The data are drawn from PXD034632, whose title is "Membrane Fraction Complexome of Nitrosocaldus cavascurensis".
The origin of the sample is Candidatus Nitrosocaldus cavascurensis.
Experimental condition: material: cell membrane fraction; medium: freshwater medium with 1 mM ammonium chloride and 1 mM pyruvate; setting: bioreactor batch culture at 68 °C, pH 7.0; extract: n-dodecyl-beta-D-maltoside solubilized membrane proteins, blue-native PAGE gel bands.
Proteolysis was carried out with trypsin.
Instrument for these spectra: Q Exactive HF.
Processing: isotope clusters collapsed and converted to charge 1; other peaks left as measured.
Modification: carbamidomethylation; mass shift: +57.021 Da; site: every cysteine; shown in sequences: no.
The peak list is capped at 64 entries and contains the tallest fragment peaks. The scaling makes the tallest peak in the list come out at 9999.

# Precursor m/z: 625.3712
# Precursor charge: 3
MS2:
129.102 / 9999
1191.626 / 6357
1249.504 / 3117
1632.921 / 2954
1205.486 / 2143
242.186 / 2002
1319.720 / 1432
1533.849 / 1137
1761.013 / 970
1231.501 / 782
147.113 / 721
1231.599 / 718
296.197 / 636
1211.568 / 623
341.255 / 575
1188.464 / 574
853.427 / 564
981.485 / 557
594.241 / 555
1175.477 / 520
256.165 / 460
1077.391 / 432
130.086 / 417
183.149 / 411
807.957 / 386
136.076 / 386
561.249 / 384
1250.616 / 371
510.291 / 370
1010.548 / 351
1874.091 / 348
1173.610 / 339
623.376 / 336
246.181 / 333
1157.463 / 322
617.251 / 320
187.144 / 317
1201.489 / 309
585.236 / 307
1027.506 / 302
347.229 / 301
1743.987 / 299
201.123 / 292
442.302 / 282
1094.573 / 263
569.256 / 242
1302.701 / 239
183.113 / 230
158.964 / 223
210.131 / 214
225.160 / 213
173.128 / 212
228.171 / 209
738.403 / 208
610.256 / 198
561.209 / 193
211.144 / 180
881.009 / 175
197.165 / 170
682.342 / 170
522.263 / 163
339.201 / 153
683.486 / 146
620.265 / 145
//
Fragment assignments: 147.113 (y1), 246.181 (y2), 347.229 (y3), 510.291 (y4), 623.376 (y5), 738.403 (y6), 853.427 (y7), 981.485 (y8), 1094.573 (y9), 1191.626 (y10), 1319.720 (y11), 1533.849 (y13), 1632.921 (y14), 1761.013 (y15), 881.009 (y15²⁺), 242.186 (b2), 341.255 (b3), 442.302 (b4), 683.486 (b6), 129.102 (y1-H2O), 130.086 (y1-NH3), 228.171 (y2-H2O), 1173.610 (y10-H2O), 1302.701 (y11-NH3), 807.957 (y14-H2O²⁺), 1743.987 (y15-NH3), 225.160 (b2-NH3), 1874.091 (precursor), 173.128 (internal VT-CO), 183.113 (internal VT-H2O), 183.149 (internal PL-CO), 201.123 (internal VT), 211.144 (internal PL), 339.201 (internal PLQ), 569.256 (internal PLQDD), 682.342 (internal PLQDDI), 136.076 (imm. Y)
Potential peptides:
* LKVTLKPLQDDIYTVK, probability 99%
Monoisotopic mass: 1873.0925 Da
Precursor mass error: -0.4 ppm
Backbone bonds with an ion: 15 of 15
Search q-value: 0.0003
Protein match: Putative Copper resistance D domain protein (NCAV_1576, A0A2K5ASY5)
Residues: 91-106
Taxon: Candidatus Nitrosocaldus
Neutral mass: 1873.092 Da
Residues the ladder does not order: none